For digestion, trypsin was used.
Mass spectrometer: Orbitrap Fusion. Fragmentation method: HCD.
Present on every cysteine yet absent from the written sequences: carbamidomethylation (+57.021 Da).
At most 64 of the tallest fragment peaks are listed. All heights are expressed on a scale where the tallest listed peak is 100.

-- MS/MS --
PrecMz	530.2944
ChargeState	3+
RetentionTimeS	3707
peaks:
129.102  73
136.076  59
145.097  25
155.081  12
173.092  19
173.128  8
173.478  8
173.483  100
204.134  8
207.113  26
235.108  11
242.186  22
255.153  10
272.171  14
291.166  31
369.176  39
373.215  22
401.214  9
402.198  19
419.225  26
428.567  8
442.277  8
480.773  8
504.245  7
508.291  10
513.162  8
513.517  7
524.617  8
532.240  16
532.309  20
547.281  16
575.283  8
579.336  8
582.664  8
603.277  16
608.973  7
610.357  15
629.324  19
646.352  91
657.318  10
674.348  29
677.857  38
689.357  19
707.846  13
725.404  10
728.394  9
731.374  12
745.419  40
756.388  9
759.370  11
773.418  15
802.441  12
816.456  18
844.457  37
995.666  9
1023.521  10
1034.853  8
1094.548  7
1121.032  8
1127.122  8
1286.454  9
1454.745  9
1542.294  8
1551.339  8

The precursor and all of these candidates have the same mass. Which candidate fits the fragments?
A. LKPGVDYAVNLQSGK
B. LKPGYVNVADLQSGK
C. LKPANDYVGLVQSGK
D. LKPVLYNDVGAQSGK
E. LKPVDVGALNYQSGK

A
Ion matches (b and y): 14 for A, 6 for B, 5 for C, 7 for D and 5 for E.

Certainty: confident
Annotated peaks: 129.102 y1-H2O; 136.076 imm. Y; 155.081 internal-PG; 204.134 y2; 207.113 internal-YA-CO; 235.108 internal-YA; 242.186 b2; 291.166 y3; 369.176 internal-PGVD; 373.215 y7++; 401.214 y4-H2O; 402.198 y4-NH3; 419.225 y4; 524.617 precursor-NH3+++; 532.240 internal-PGVDY; 532.309 y5; 603.277 internal-PGVDYA; 610.357 b6; 629.324 y6-NH3; 646.352 y6; 674.348 y13++; 728.394 y7-NH3; 745.419 y7; 756.388 b7-NH3; 773.418 b7; 816.456 y8; 844.457 b8; 1094.548 y10